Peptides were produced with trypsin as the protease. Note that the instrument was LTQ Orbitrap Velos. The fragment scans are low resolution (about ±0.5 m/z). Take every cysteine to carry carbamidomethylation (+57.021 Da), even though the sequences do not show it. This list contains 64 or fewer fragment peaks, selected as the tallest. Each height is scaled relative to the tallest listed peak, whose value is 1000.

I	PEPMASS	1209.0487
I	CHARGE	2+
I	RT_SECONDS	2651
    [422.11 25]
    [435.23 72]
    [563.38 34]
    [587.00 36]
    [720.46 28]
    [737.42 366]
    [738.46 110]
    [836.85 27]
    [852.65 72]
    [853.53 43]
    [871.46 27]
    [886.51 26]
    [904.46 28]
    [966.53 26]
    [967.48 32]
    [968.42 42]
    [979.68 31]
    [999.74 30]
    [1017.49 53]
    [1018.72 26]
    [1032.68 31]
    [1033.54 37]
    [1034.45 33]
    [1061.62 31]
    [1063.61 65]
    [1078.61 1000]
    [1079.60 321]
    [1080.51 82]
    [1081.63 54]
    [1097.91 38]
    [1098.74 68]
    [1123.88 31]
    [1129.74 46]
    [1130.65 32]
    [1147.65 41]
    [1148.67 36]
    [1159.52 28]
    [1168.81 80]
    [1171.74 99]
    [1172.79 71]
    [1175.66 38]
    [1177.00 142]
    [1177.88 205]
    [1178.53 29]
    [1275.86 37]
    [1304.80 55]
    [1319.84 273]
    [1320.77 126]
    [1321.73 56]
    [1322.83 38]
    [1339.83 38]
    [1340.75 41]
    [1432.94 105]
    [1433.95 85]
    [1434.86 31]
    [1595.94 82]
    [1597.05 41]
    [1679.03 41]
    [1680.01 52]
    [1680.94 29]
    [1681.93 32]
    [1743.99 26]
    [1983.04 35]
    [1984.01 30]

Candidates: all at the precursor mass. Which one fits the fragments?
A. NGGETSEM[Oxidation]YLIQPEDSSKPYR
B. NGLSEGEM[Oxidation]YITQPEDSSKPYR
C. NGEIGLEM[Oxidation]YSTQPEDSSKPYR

Candidate A, NGGETSEM[Oxidation]YLIQPEDSSKPYR. Matched b and y fragment ions: 15 for A, 9 for B and 9 for C.

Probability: 99%
Assigned peaks: [(435.23, "y3"), (563.38, "y4"), (737.42, "y6"), (852.65, "y7"), (1078.61, "y9"), (1319.84, "y11"), (1432.94, "y12"), (1595.94, "y13"), (1123.88, "y19(2+)"), (1098.74, "b10"), (1339.83, "b12"), (1983.04, "b18"), (720.46, "y6-NH3"), (1061.62, "y9-NH3"), (967.48, "b9-H2O"), (968.42, "b9-NH3"), (738.46, "y6 M+1"), (853.53, "y7 M+1"), (1079.60, "y9 M+1"), (1320.77, "y11 M+1"), (1433.95, "y12 M+1"), (1597.05, "y13 M+1"), (1984.01, "b18 M+1")]